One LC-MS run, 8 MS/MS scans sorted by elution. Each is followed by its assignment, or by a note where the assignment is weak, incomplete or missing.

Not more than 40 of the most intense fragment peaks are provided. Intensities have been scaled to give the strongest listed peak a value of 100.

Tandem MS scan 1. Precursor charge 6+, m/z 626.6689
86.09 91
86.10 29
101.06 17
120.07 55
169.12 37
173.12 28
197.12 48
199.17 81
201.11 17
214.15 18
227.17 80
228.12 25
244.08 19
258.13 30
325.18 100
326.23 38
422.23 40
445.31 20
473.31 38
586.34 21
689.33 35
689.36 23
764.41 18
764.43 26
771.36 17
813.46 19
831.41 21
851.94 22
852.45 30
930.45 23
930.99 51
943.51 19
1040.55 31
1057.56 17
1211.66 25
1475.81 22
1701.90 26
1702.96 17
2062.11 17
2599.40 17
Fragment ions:
422.23: y3
473.31: b4
764.43: y6
943.51: b8
1040.55: b9-NH3
1057.56: b9
1475.81: y12
1701.90: y14
Top candidate: LIVFLNENNVPVQLTSISAPEHKFEGLTQIFQK at M+1
Match confidence: tentative
Next best: LIVFLNENNVPVQ(+0.98)LTSISAPEHKFEGLTQIFQK, doubtful

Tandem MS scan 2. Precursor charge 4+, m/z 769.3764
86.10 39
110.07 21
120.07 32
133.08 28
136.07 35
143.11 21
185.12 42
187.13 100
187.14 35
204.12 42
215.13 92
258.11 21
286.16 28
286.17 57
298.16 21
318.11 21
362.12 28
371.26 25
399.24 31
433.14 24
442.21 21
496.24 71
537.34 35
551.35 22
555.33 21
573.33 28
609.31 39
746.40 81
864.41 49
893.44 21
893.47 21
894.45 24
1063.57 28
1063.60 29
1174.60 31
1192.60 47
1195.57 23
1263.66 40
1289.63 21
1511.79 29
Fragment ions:
86.10: imm. L/I
187.14: a2
258.11: int. AEG
286.17: b3
496.24: y3
537.34: b6-H2O
864.41: y14(2+)
893.44: y6
1063.57: y8
1174.60: y9-H2O
1192.60: y9
1263.66: y10
Top candidate: TIALVGLGDQDTYSETFAEGIFHIYE(+57.02)K
Match confidence: doubtful
Next best: TIALVGLGDQDTYSETFAEGIFH(+57.02)IYEK, doubtful; TIALVGLGDQDTYSETFAEGIFHIYEK(+57.02), doubtful

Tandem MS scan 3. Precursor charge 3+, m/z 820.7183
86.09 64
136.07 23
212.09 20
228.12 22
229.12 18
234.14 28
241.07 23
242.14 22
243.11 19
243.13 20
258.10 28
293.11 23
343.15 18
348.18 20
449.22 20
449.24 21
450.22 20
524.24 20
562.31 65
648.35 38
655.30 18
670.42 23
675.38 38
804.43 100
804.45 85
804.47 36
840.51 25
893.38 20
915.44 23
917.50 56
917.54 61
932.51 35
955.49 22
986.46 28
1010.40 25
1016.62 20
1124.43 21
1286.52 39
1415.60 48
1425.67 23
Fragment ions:
348.18: y3
449.24: y4
562.31: y5
804.45: y7
893.38: b14(2+)
932.51: y8
1010.40: b8
1286.52: b10
1415.60: b11
Top candidate: (+57.02)-NDDNIDHEIYELQEILTNSK
Match confidence: doubtful
Next best: NDDNIDH(+57.02)EIYELQEILTNSK, doubtful

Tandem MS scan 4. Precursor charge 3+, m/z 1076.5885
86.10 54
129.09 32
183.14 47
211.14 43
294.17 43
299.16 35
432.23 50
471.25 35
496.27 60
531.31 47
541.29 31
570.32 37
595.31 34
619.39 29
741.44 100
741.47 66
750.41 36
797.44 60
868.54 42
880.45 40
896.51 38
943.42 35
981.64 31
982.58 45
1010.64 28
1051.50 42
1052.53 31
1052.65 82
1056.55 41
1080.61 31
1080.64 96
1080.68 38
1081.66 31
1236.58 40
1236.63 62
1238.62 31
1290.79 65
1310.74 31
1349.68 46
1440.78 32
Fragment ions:
86.10: imm. L/I
750.41: y6
1051.50: y9
1080.64: b10
1236.63: y11
1349.68: y12
Top candidate: AILNALENLKDDEVLLILGKGDENTQIFK at M+1
Match confidence: tentative

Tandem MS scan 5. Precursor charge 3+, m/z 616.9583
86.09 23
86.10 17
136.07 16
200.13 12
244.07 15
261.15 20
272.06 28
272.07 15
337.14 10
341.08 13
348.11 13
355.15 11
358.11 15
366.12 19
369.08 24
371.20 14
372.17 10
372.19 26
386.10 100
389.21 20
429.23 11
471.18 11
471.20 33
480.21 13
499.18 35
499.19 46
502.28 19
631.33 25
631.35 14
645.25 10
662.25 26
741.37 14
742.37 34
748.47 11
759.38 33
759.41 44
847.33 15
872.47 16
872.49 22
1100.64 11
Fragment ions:
86.10: imm. L/I
261.15: y2
272.07: b2
371.20: y6-H2O(2+)
372.19: y3-NH3
389.21: y3
471.20: a4
499.19: b4
631.35: y5
645.25: b5-NH3
662.25: b5
742.37: y6-NH3
759.41: y6
872.49: y7
Top candidate: C(+57.02)Q(-17.03)NLYSDLIQEIQNK
Match confidence: tentative
Next best: C(+57.02)QN(-17.03)LYSDLIQEIQNK, doubtful

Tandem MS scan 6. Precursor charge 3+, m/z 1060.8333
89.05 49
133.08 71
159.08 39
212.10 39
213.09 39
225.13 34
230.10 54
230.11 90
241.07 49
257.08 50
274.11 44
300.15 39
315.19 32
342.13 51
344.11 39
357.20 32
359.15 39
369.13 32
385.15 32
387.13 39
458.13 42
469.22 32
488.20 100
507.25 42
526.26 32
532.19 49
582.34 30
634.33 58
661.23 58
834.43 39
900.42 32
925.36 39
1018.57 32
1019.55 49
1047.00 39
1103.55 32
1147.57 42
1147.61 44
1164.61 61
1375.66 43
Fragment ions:
212.10: b2-H2O
213.09: b2-NH3
230.11: b2
342.13: b3-NH3
359.15: b3
488.20: b4
834.43: y7
900.42: b8
1147.57: y10
Top candidate: TQEELDALM(+15.99)SGGDLENLEALEAETKEEAK at M+1
Match confidence: tentative
Next best: TQEELDALM(+15.99)SGGDLEN(+0.98)LEALEAETKEEAK, doubtful

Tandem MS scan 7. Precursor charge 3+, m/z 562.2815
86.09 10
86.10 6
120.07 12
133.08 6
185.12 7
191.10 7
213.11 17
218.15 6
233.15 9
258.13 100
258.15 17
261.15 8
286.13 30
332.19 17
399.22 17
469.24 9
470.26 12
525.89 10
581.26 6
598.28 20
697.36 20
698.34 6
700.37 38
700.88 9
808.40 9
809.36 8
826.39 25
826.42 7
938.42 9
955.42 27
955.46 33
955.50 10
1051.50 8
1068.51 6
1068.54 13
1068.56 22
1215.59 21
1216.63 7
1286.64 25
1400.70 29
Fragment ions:
258.15: a2
399.22: b3
470.26: b4
581.26: y5-NH3
598.28: y5
697.36: y6
700.37: y12(2+)
808.40: y7-H2O
826.39: y7
938.42: y8-NH3
955.46: y8
1051.50: y9-NH3
1068.54: y9
1215.59: y10
1216.63: b10
1286.64: y11
Top candidate: (+57.02)-DILAFLEEVENHAK
Match confidence: leaning

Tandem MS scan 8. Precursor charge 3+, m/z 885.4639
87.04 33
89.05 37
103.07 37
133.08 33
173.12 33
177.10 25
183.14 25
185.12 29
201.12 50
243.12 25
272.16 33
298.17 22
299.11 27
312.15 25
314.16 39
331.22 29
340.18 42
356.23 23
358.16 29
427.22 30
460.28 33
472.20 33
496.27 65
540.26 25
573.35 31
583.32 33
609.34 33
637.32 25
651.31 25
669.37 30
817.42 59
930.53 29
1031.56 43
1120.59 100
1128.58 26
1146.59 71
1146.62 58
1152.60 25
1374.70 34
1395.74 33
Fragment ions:
272.16: b3
340.18: int. PLE
460.28: y4
496.27: b5-H2O
573.35: y5
817.42: y7
1031.56: y9
1128.58: y10-H2O
1146.59: y10
1374.70: y12
1395.74: b13
Top candidate: SIALELSPLEVQDIDTLEDLELAK
Match confidence: fairly confident
Molecular formula: C117H196N26O43; Termini: one end was not made by the enzyme

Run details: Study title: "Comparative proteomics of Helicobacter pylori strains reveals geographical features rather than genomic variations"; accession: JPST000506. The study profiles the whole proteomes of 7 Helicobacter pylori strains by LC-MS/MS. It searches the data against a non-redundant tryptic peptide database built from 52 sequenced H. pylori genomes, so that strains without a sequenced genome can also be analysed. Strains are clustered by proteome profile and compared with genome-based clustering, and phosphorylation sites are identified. Bacterial cell lysates digested with trypsin, with phosphopeptide analysis; LC-MS/MS on Q Exactive and TripleTOF 5600 instruments. Sample details: organism: Helicobacter pylori. Peptides were generated by digestion with trypsin.